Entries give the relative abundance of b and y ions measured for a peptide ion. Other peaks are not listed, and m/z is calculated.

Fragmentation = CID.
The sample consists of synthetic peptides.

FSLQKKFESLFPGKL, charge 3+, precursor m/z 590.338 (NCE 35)
207.6392 = 8 y4^2
235.1077 = 8 b2
260.1969 = 6 y2
281.1734 = 4 y5^2
302.6763 = 2 b5^2
317.2183 = 5 y3
337.7154 = 1 y6^2
348.1918 = 3 b3
366.7238 = 2 b6^2
414.2711 = 55 y4
440.2580 = 10 b7^2
445.7527 = 2 y8^2
476.2504 = 12 b4
504.7793 = 26 b8^2
519.2869 = 13 y9^2
548.2953 = 11 b9^2
561.3395 = 46 y5
583.3344 = 2 y10^2
604.3453 = 14 b5
604.8373 = 14 b10^2
647.3819 = 14 y11^2
674.4236 = 10 y6
678.3715 = 69 b11^2
711.4112 = 16 y12^2
726.8979 = 7 b12^2
732.4403 = 14 b6
755.4086 = 100 b13^2
761.4556 = 27 y7
767.9532 = 42 y13^2
811.4692 = 35 y14^2
819.4561 = 62 b14^2
879.5087 = 4 b7
890.4982 = 8 y8
1008.5513 = 11 b8
1037.5667 = 5 y9
1165.6616 = 2 y10
1208.6674 = 4 b10
1355.7358 = 7 b11

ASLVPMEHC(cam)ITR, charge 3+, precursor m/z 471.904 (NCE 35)
159.0764 = 4 b2
272.1605 = 8 b3
343.6738 = 11 y5^2
371.2289 = 23 b4
522.2417 = 100 y8^2
571.7759 = 28 y9^2
628.3179 = 80 y10^2
671.8339 = 8 y11^2

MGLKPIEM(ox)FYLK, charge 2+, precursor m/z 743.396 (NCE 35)
260.1969 = 8 y2
302.1533 = 8 b3
385.2175 = 15 b7^2
423.2602 = 8 y3
430.2483 = 8 b4
527.3010 = 8 b5
532.2694 = 15 b9^2
570.3286 = 15 y4
592.8228 = 23 y9^2
613.8010 = 27 b10^2
640.3851 = 12 b6
649.3649 = 19 y10^2
670.3431 = 15 b11^2
677.8756 = 8 y11^2
717.3640 = 12 y5
769.4277 = 8 b7
846.4066 = 4 y6
916.4631 = 12 b8
1056.5435 = 100 y8
1063.5315 = 15 b9
1184.6384 = 4 y9
1226.5948 = 27 b10
1339.6788 = 19 b11

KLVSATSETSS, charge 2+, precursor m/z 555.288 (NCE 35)
193.0819 = 16 y2
242.1863 = 4 b2
294.1296 = 4 y3
341.2547 = 32 b3
423.1722 = 8 y4
428.2867 = 9 b4
459.2505 = 21 b9^2
499.3239 = 32 b5
502.7666 = 100 b10^2
510.2042 = 30 y5
600.3715 = 31 b6
611.2519 = 21 y6
682.2890 = 8 y7
687.4036 = 3 b7
769.3210 = 45 y8
816.4462 = 14 b8
868.3894 = 6 y9
917.4938 = 77 b9
1004.5259 = 14 b10

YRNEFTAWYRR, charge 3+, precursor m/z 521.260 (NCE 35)
175.1190 = 37 y1
217.6110 = 1 b3^2
247.6453 = 6 y3^2
282.1323 = 3 b4^2
320.1717 = 17 b2
331.2201 = 6 y2
340.6850 = 26 y4^2
355.6665 = 5 b5^2
376.2036 = 18 y5^2
406.1903 = 13 b6^2
426.7274 = 13 y6^2
434.2146 = 22 b3
441.7089 = 10 b7^2
494.2834 = 27 y3
500.2616 = 98 y7^2
534.7485 = 19 b8^2
563.2573 = 61 b4
564.7829 = 30 y8^2
616.2802 = 3 b9^2
621.8044 = 100 y9^2
680.3627 = 34 y4
694.3307 = 46 b10^2
699.8549 = 3 y10^2
710.3256 = 25 b5
751.3998 = 12 y5
811.3734 = 15 b6
852.4475 = 3 y6
882.4105 = 32 b7
1068.4897 = 10 b8
1231.5531 = 3 b9

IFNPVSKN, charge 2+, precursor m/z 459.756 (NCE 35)
133.0608 = 2 y1
261.1598 = 46 b2
272.6581 = 1 y5^2
348.1878 = 7 y3
375.2027 = 31 b3
393.7291 = 2 b7^2
403.2138 = 9 y7^2
447.2562 = 5 y4
544.3090 = 71 y5
571.3239 = 5 b5
658.3559 = 100 b6
786.4509 = 14 b7
805.4203 = 11 y7

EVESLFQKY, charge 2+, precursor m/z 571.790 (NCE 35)
182.0812 = 32 y1
229.1183 = 7 b2
293.1552 = 4 y4^2
310.1761 = 62 y2
358.1609 = 6 b3
393.2133 = 4 y6^2
438.2347 = 44 y3
445.1929 = 3 b4
457.7346 = 16 y7^2
481.2531 = 7 b8^2
558.2770 = 12 b5
585.3031 = 100 y4
698.3872 = 21 y5
705.3454 = 7 b6
785.4192 = 53 y6
833.4039 = 26 b7
914.4618 = 28 y7
961.4989 = 32 b8

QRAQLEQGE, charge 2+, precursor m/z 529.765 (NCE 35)
205.0819 = 64 y2
285.1670 = 29 b2
333.1405 = 64 y3
356.2041 = 29 b3
363.6983 = 14 b6^2
427.7276 = 93 b7^2
456.2383 = 64 b8^2
462.1831 = 36 y4
484.2627 = 100 b4
575.2672 = 50 y5
597.3467 = 43 b5
726.3893 = 50 b6
774.3629 = 57 y7
854.4479 = 71 b7

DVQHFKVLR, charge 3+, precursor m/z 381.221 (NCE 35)
175.1190 = 14 y1
215.1026 = 27 b2
258.1868 = 8 y4^2
288.2030 = 12 y2
331.7210 = 47 y5^2
343.1612 = 69 b3
387.2714 = 22 y3
400.2505 = 43 y6^2
427.7296 = 6 b7^2
464.2798 = 100 y7^2
480.2201 = 8 b4
484.2716 = 6 b8^2
513.8140 = 8 y8^2
515.3664 = 8 y4
627.2885 = 4 b5
662.4348 = 4 y5

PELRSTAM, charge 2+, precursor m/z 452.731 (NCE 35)
150.0583 = 29 y1
221.0954 = 13 y2
227.1026 = 36 b2
248.6475 = 3 b4^2
292.1635 = 4 b5^2
322.1431 = 4 y3
340.1867 = 9 b3
342.6874 = 18 b6^2
378.2060 = 52 b7^2
404.2051 = 2 y7^2
409.1751 = 6 y4
496.2878 = 13 b4
565.2762 = 19 y5
583.3198 = 4 b5
678.3604 = 100 y6
684.3675 = 23 b6
755.4046 = 75 b7
807.4029 = 28 y7

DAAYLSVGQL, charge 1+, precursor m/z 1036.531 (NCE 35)
317.1819 = 2 y3
416.2504 = 2 y4
421.1718 = 5 b4
503.2824 = 31 y5
534.2559 = 14 b5
616.3665 = 19 y6
621.2878 = 24 b6
720.3563 = 48 b7
777.3777 = 28 b8
779.4298 = 19 y7
850.4669 = 10 y8
905.4363 = 100 b9